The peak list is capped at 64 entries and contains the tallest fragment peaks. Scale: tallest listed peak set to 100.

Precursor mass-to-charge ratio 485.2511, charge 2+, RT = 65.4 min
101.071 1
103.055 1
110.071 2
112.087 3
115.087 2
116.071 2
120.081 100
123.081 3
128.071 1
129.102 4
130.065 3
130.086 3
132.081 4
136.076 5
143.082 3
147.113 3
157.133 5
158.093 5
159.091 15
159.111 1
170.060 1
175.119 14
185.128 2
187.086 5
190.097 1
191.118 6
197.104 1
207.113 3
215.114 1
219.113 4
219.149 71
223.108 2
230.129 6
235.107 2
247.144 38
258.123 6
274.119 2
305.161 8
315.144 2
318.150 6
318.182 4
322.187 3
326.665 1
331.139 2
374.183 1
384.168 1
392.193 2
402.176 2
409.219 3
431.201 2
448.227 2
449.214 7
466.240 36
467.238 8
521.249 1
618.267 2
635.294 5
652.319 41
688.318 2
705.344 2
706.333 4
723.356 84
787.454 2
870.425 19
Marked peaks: immonium R-17 112.087; immonium F 120.081; y1-17 158.093; immonium W 159.091; y1 175.119; internal FA-28 191.118; internal SF-28 207.113; internal FA 219.113; a2 219.149; internal AW-28 230.129; internal SF 235.107; b2 247.144; internal AW 258.123; y2-17 305.161; internal AWG 315.144; y5-17^2 318.150; b3 318.182; y2 322.187; y5^2 326.665; internal WGS 331.139; y3-17 392.193; internal AWGS 402.176; y3 409.219; y4-18 448.227; y4-17 449.214; y4 466.240; y5-17 635.294; y5 652.319; y6-18 705.344; y6-17 706.333; y6 723.356; y7 870.425
Sequence: VFAWGSFR - very strong
Molecular formula: C48H64N12O10 | Precursor error: +0.8 ppm | Share of listed intensity explained: 86% | Cleavages seen: 7 of 7 | Neutral mass: 968.488 Da

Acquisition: The sample is from Drosophila melanogaster. Digestion: trypsin. Run on Q Exactive, fragmented with HCD.